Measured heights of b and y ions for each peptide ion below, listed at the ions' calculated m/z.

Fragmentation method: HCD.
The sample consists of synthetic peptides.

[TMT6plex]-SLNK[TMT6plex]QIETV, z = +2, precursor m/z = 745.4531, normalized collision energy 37
118.0863 20 y1
219.1339 70 y2
317.2022 240 b1
430.2863 120 b2
451.2972 210 b4++
515.3265 989 b5++
544.3292 130 b3
571.8685 500 b6++
636.3898 999 b7++
686.9136 270 b8++
901.5871 20 b4
946.5771 50 y6
1029.6458 50 b5
1060.6200 60 y7
1142.7297 20 b6
1173.7041 40 y8
1271.7723 10 b7

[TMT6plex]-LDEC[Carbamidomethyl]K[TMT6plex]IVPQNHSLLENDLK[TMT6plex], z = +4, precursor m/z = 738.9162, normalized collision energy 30
376.2757 571 y1
489.3598 285 y2
598.3309 285 b11+++
604.3867 143 y3
627.3416 714 b12+++
658.8860 571 b7++
665.0362 428 b13+++
702.7309 999 b14+++
718.4297 571 y4
745.7451 428 b15+++
771.4417 143 b9++
783.7594 143 b16+++
822.1017 285 b17+++
828.4632 428 b10++
847.4723 571 y5
960.5563 428 y6
1073.6404 143 y7
1160.6724 143 y8

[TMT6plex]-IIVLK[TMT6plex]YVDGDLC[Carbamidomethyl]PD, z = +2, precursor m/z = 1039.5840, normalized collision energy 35
134.0448 10 y1
231.0975 569 y2
343.2543 559 b1
391.1282 180 y3
456.3383 410 b2
555.4067 350 b3
644.4438 170 b7++
668.4908 170 b4
701.9573 689 b8++
730.4681 40 b9++
787.9816 999 b10++
844.5236 280 b11++
924.5389 190 b12++
1025.7487 110 b5
1188.8120 60 b6
1287.8805 20 b7
1402.9073 60 b8
1574.9558 60 b10

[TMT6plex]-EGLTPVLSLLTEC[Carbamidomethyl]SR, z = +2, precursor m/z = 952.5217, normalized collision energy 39
175.1190 210 y1
262.1510 90 y2
359.2128 480 b1
416.2343 669 b2
422.1816 350 y3
529.3184 729 b3
551.2242 90 y4
630.3660 879 b4
652.2719 100 y5
765.3560 130 y6
826.4872 310 b6
878.4400 60 y7
939.5712 190 b7
965.4720 220 y8
1026.6033 190 b8
1078.5562 180 y9
1139.6874 70 b9
1274.6772 999 y11
1375.7250 260 y12
1488.8091 60 y13
1545.8304 230 y14

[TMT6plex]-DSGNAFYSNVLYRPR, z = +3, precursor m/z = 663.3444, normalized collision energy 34
175.1190 330 y1
272.1717 320 y2
296.1717 60 y4++
345.1971 200 b1
352.7137 90 y5++
402.2480 90 y6++
428.2728 40 y3
432.2292 60 b2
459.2694 80 y7++
489.2506 50 b3
502.7854 100 y8++
584.3171 110 y9++
591.3362 170 y4
603.2936 380 b4
674.3307 999 b5
693.3699 40 y11++
704.4202 230 y5
778.9020 60 y13++
803.4886 60 y6
821.3991 649 b6
822.4181 500 y14++
858.9308 80 b13++
907.4572 110 b14++
984.4624 80 b7
1004.5636 100 y8
1071.4945 50 b8
1167.6270 100 y9
1185.5374 50 b9